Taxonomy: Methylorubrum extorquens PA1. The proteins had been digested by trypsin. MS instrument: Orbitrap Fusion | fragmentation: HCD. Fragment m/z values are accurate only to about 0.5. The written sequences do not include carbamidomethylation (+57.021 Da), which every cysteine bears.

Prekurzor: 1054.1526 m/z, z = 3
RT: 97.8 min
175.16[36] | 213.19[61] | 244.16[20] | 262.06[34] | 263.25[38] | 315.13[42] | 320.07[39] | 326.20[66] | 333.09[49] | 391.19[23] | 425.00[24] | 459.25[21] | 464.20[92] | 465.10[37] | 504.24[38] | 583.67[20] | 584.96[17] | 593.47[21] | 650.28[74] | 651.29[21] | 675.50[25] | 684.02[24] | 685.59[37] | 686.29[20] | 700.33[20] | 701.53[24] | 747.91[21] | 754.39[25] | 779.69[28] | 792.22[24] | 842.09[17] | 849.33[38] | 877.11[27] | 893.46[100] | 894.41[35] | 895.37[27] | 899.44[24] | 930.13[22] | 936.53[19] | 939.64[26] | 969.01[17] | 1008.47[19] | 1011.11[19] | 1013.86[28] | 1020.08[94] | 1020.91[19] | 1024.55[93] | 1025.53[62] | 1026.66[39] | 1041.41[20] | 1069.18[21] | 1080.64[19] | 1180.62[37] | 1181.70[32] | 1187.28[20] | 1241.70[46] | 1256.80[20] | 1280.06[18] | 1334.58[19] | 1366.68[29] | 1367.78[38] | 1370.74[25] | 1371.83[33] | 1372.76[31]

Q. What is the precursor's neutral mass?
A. That works out to 3159.436 Da: (m/z − 1.00728) × 3.

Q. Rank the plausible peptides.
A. DFGALLMQHVEEPDLVGEGVMNEGEMASR
Probability correct: 99%
Runners-up: -

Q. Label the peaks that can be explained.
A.
y1+	175.16
y2+	262.06
y3+	333.09
y4+	464.20
y5+	593.47
y6+	650.28
y8+	893.46
y9+	1024.55
y11+	1180.62
y13+	1366.68
y13++	684.02
b2+	263.25
b3+	320.07
b4+	391.19
b5+	504.24
b11+	1241.70
b12+	1370.74
b12++	686.29
b14++	792.22
b20++	1069.18
y2-H2O+	244.16
y4+ isotope	465.10
y6+ isotope	651.29
y8+ isotope	894.41
y9+ isotope	1025.53
y11+ isotope	1181.70

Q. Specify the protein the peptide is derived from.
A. Dihydroorotase (BK022_24310, A0A1S1P0F7), residues 175 to 203; it is shared, with other genes numbering 1.

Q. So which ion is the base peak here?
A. The signal at m/z 893.46 corresponds to y8+, namely the last 8 residues (NEGEMASR), charge 1+.

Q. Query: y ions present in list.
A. y1, y2, y3, y4, y5, y6, y8, y9, y11 and y13.

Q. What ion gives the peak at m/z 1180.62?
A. That peak, m/z 1180.62, is y11+: the last 11 residues (GVMNEGEMASR), charge 1+.